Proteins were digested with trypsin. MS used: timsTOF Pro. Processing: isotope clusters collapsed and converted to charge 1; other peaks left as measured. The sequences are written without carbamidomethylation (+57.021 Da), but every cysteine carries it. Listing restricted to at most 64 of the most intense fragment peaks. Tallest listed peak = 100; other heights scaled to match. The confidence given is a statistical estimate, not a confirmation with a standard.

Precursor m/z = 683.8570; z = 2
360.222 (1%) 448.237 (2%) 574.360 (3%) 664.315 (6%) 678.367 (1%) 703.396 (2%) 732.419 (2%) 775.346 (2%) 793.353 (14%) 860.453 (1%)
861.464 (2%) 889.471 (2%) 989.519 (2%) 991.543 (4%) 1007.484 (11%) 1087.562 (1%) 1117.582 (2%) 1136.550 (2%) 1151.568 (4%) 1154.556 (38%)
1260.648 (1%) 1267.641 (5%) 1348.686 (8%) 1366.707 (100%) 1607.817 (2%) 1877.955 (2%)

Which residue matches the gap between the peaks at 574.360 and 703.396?
Delta = 129.036; match: glutamate (E) (residue mass 129.043).

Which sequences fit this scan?
VLFK[hydroxyisobutyryl]ESESVDK
Probability correct: 90%
Other contenders: none

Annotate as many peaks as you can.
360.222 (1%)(b3) 448.237 (2%)(y4) 574.360 (3%)(b4) 664.315 (6%)(y6) 678.367 (1%)(?) 703.396 (2%)(b5) 732.419 (2%)(?) 775.346 (2%)(y7-H2O) 793.353 (14%)(y7) 860.453 (1%)(?)
861.464 (2%)(?) 889.471 (2%)(?) 989.519 (2%)(?) 991.543 (4%)(?) 1007.484 (11%)(y8) 1087.562 (1%)(b9-H2O) 1117.582 (2%)(?) 1136.550 (2%)(y9-H2O) 1151.568 (4%)(?) 1154.556 (38%)(y9)
1260.648 (1%)(?) 1267.641 (5%)(y10) 1348.686 (8%)(?) 1366.707 (100%)(prec) 1607.817 (2%)(?) 1877.955 (2%)(?)

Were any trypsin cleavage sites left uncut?
The peptide contains none.